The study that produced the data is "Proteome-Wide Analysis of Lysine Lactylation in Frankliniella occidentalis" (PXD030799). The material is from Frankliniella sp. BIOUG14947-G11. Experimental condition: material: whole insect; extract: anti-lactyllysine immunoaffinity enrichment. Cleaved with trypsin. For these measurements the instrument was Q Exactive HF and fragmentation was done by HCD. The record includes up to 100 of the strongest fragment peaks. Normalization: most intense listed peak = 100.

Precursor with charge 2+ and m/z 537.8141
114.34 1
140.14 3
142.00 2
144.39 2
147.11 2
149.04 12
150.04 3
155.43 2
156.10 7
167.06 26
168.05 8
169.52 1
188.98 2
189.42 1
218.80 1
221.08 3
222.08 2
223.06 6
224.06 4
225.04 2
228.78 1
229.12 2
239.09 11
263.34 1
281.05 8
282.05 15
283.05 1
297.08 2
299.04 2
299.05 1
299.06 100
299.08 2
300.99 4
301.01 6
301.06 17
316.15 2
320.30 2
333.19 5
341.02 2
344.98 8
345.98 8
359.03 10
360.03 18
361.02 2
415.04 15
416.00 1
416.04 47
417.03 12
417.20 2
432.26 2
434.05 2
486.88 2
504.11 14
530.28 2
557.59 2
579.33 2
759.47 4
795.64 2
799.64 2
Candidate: DK(lac)TLIVWK (0.40)
Observed mass: 1073.614 Da
Peaks accounted for: y1 147.11, b2 316.15, y2 333.19, b3 417.20, y3 432.26, b4 530.28, y6 759.47